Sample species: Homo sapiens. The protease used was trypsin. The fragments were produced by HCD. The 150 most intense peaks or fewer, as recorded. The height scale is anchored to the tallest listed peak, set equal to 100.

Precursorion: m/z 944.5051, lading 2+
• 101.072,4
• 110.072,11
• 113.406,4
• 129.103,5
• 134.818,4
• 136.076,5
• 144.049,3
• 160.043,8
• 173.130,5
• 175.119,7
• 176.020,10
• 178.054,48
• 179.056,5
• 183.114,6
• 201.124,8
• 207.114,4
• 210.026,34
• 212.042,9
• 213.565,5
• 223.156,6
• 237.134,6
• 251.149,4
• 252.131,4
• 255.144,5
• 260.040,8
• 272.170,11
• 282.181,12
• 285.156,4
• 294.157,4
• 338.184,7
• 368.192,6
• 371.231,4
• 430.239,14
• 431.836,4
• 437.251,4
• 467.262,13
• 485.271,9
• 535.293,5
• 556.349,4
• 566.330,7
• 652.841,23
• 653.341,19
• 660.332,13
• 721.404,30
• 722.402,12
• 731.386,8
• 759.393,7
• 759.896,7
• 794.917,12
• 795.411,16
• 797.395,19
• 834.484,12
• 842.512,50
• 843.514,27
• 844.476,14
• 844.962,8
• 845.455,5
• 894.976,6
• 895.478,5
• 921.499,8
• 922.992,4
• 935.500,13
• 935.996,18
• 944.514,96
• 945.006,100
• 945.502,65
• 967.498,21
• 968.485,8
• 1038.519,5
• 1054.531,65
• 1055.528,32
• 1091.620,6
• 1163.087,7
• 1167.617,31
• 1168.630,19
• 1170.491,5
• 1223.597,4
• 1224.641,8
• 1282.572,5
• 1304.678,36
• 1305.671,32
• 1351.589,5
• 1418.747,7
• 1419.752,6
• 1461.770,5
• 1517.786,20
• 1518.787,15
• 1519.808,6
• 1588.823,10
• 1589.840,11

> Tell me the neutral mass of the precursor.
1886.996 Da, calculated as (m/z − 1.00728) × 2.

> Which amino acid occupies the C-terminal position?
It is arginine (R).

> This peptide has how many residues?
A total of 19 residues.

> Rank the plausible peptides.
VTVAGGVHISGLHTESAPR
Estimated probability: 0.99
Not ruled out: -

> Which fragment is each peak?
110.072: Imm-H, 173.130: a_2, 175.119: y_1, 183.114: b_2-H2O, 201.124: b_2, 223.156: internal HI-CO, 237.134: internal VH, 251.149: internal HI, 255.144: y_2-NH3, 272.170: y_2, 282.181: b_3-H2O, 285.156: internal VAGG, 294.157: internal GVH, 338.184: internal HIS, 371.231: b_4, 430.239: y_4, 437.251: internal VHIS, 467.262: b_6-H2O, 485.271: b_6, 566.330: b_7-H2O, 652.841: y_12^2, 653.341: y_12^2 M+1, 660.332: y_6, 721.404: b_8, 722.402: b_8 M+1, 759.393: y_15^2, 759.896: y_15^2 M+1, 794.917: y_16^2, 795.411: y_16^2 M+1, 797.395: y_7, 834.484: b_9, 894.976: y_18^2, 895.478: y_18^2 M+1, 935.500: prec-H2O^2, 935.996: prec-NH3^2, 944.514: prec^2, 967.498: y_9, 1054.531: y_10, 1055.528: y_10 M+1, 1091.620: b_12, 1167.617: y_11, 1168.630: y_11 M+1, 1304.678: y_12, 1305.671: y_12 M+1, 1517.786: y_15, 1518.787: y_15 M+1, 1588.823: y_16, 1589.840: y_16 M+1

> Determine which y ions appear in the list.
y1, y2, y4, y6, y7, y9, y10, y11, y12, y15, y16 and y18.